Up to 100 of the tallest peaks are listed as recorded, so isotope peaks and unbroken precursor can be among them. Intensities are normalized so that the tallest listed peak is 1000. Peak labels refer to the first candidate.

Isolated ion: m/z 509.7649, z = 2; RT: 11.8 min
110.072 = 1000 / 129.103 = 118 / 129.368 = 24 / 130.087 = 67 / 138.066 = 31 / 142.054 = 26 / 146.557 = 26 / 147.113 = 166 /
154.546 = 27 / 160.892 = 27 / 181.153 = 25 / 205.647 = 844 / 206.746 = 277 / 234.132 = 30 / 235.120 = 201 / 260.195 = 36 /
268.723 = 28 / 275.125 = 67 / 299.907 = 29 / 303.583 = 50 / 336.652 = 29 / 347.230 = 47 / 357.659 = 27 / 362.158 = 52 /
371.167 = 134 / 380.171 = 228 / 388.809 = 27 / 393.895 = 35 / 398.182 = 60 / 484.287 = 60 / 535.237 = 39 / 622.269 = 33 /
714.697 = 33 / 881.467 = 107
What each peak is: y(1) 147.113 | y(2) 260.195 | y(3) 347.230 | y(4) 484.287 | y(7) 881.467 | b(2) 235.120 | b(3) 398.182 | b(4) 535.237 | b(5)++ 336.652 | b(6)++ 380.171 | y(1)-H2O 129.103 | y(1)-NH3 130.087 | y(4)-NH3++ 234.132 | b(6)-H2O++ 371.167 | HH internal 275.125 | HHS internal 362.158 | imm. H 110.072
Best hit: HPYHHSIK
Confidence: almost certain
Other possibilities: none
Mods: none; Explained intensity: 61%; Backbone bonds with an ion: 7 of 7; Protein: DUF655 domain-containing protein (PFDSM3638_09365, A0A5C0XXH2); Position in protein: 7-14; Protein's organism: Pyrococcus furiosus; Order not shown by the fragments: none

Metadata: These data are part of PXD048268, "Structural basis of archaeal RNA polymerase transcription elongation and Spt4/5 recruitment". Taxon: Pyrococcus furiosus. Sample conditions: strain: HisOnly; material: His-tag affinity eluate from cell lysate; genotype: plasmid expressing 6xHis-tag only; treatment: pulldown bait: His-tag only (control); time: 12 hours growth; medium: half-strength SME with yeast extract, peptone, pyruvate; setting: 95 °C, anaerobic. Protein cleavage by trypsin. Instrument of acquisition: Q Exactive HF.